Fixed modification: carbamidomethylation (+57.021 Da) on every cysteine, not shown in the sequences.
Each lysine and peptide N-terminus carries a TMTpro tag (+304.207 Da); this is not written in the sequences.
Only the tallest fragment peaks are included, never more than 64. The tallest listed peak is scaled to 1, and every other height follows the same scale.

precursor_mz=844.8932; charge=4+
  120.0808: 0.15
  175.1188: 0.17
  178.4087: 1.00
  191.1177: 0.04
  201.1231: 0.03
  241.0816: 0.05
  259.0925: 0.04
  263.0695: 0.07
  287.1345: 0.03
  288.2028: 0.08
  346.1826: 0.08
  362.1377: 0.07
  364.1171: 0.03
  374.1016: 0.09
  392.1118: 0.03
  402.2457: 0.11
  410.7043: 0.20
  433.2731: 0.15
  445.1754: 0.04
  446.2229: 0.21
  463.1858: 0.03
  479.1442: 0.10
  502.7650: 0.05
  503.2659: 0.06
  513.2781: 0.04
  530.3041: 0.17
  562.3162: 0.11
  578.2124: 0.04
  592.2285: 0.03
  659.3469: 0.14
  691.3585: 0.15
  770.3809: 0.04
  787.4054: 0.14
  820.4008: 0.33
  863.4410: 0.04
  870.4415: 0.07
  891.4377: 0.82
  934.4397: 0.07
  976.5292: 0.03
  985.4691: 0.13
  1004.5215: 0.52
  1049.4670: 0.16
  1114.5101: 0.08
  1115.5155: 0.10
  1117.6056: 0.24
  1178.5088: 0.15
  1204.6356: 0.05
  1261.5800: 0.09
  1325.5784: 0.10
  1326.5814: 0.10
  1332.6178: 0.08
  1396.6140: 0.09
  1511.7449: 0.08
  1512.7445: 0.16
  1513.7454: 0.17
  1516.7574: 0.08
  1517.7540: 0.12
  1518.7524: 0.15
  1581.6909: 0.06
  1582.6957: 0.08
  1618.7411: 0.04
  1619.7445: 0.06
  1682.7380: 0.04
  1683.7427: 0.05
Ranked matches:
- QEEEALLSEM[Oxidation]DVTGQAFEDM[Oxidation]QEQNIR (high)
PTMs: oxidation on M10 and oxidation on M20 | Monoisotopic mass: 3375.5407 Da | Precursor mass error: +0.9 ppm | Order not shown by the fragments: E9-V12, G14-Q15
Matched peaks:
175.1188	y(1)
288.2028	y(2)
402.2457	y(3)
530.3041	y(4)
659.3469	y(5)
787.4054	y(6)
934.4397	y(7)
1049.4670	y(8)
1178.5088	y(9)
1325.5784	y(10)
1396.6140	y(11)
1581.6909	y(13)
1682.7380	y(14)
433.2731	b(1)
562.3162	b(2)
691.3585	b(3)
820.4008	b(4)
891.4377	b(5)
1004.5215	b(6)
1117.6056	b(7)
1204.6356	b(8)
513.2781	y(4)-NH3
770.3809	y(6)-NH3
870.4415	y(7)-CH4SO
985.4691	y(8)-CH4SO
1114.5101	y(9)-CH4SO
1261.5800	y(10)-CH4SO
1332.6178	y(11)-CH4SO
1618.7411	y(14)-CH4SO
863.4410	a(5)
976.5292	a(6)
201.1231	internal-LS
241.0816	internal-EE-H2O
259.0925	internal-EE
263.0695	internal-M[Oxidation]D
287.1345	internal-TGQ
362.1377	internal-M[Oxidation]DV
364.1171	internal-SEM[Oxidation]
374.1016	internal-EM[Oxidation]D-H2O
392.1118	internal-EM[Oxidation]D
463.1858	internal-M[Oxidation]DVT
479.1442	internal-SEM[Oxidation]D
120.0808	imm. F
1115.5155	y(9)-CH4SO iso1
1326.5814	y(10) iso1
1582.6957	y(13) iso1
1619.7445	y(14)-CH4SO iso1
1683.7427	y(14) iso1

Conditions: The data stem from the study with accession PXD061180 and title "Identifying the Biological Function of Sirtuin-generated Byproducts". The biological material was derived from Homo sapiens. Conditions of this sample: strain: HCT116; material: cell lysate; extract: soluble fraction after 48-58 °C heat gradient; multiplexed treatments: water control, O-acetyl-ADP-ribose, ADP-ribose, nicotinamide, NAD, AMP (1 mM each). Digestion: trypsin. Spectra were recorded on Orbitrap Fusion Lumos using HCD fragmentation.